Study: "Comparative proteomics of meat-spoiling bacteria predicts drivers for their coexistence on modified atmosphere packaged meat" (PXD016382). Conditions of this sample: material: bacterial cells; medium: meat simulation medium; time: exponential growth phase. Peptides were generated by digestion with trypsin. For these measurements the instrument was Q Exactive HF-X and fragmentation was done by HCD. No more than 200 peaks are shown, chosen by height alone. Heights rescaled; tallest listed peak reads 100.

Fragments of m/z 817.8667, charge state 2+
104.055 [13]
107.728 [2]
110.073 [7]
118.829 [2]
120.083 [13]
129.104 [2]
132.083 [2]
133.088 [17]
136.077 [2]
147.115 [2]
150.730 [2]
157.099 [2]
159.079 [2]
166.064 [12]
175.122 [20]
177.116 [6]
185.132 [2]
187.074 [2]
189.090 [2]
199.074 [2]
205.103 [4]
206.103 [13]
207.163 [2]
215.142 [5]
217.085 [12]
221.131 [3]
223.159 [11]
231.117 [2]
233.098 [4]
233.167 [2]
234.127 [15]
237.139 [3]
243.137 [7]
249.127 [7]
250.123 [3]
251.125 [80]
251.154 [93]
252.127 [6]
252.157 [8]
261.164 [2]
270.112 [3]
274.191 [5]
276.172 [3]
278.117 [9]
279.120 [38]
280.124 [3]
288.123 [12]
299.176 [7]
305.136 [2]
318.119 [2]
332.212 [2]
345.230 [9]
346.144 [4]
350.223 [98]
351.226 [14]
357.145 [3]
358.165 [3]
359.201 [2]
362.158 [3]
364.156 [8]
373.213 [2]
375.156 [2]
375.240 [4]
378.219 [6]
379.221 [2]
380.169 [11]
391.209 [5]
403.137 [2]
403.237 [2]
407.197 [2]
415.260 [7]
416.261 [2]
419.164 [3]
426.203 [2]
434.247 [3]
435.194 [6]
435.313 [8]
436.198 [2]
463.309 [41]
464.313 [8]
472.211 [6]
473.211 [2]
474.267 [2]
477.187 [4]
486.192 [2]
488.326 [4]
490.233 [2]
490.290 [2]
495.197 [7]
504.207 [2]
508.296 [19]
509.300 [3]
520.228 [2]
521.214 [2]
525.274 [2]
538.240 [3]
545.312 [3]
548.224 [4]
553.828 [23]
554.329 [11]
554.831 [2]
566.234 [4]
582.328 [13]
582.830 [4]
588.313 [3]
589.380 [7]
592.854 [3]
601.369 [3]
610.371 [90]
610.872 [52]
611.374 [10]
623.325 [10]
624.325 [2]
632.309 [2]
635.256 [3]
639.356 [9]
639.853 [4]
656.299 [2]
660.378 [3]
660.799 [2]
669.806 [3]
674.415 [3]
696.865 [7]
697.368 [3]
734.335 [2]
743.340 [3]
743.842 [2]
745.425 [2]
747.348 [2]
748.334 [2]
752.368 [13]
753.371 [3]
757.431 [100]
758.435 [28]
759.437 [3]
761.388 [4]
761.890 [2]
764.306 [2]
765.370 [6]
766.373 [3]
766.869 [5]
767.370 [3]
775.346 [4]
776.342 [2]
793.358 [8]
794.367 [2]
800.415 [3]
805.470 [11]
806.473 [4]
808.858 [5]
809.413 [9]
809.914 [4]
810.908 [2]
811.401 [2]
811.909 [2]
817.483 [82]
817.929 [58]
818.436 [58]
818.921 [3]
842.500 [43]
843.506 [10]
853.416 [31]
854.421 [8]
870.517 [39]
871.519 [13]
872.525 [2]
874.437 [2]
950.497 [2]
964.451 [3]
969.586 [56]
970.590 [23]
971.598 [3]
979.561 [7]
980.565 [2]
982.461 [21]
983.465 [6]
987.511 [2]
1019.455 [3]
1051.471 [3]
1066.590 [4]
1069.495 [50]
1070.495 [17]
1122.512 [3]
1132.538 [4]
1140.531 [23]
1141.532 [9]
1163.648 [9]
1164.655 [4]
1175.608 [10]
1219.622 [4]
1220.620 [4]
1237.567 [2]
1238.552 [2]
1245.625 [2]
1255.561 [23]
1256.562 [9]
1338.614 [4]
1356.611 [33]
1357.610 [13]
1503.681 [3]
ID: MFTDASETEDYAVR
Probability correct: 0.99
Modified residues: none; Elemental formula: C69H103N17O27S; Mass error: +15.8 ppm; Share of listed intensity explained: 28%; Cleavages seen: 13 of 13; Protein: Glycerol kinase (glpK, A0AAW8RBP6); Protein positions: 322-335; Stretches of unproven order: none
Peak assignments: 104.055 imm M | 120.083 imm F | 136.077 imm Y | 175.122 y1 | 251.125 a2 | 252.127 a2 isotope | 270.112 int. TDA-H2O | 274.191 y2 | 279.120 b2 | 280.124 b2 isotope | 288.123 int. TDA | 345.230 y3 | 346.144 int. FTD-H2O | 362.158 b3-H2O | 364.156 int. FTD | 375.156 int. TDAS | 380.169 b3 | 435.194 int. FTDA | 436.198 int. FTDA isotope | 477.187 b4-H2O | 495.197 b4 | 508.296 y4 | 509.300 y4 isotope | 538.240 a5 | 548.224 b5-H2O | 566.234 b5 | 623.325 y5 | 624.325 y5 isotope | 635.256 b6-H2O | 669.806 y12-H2O 2+ | 743.340 y13-H2O 2+ | 743.842 y13-H2O 2+ isotope | 752.368 y6 | 753.371 y6 isotope | 764.306 b7-H2O | 808.858 p-H2O 2+ | 853.416 y7 | 854.421 y7 isotope | 964.451 y8-H2O | 982.461 y8 | 983.465 y8 isotope | 1069.495 y9 | 1070.495 y9 isotope | 1122.512 y10-H2O | 1140.531 y10 | 1141.532 y10 isotope | 1255.561 y11 | 1256.562 y11 isotope | 1356.611 y12 | 1357.610 y12 isotope | 1503.681 y13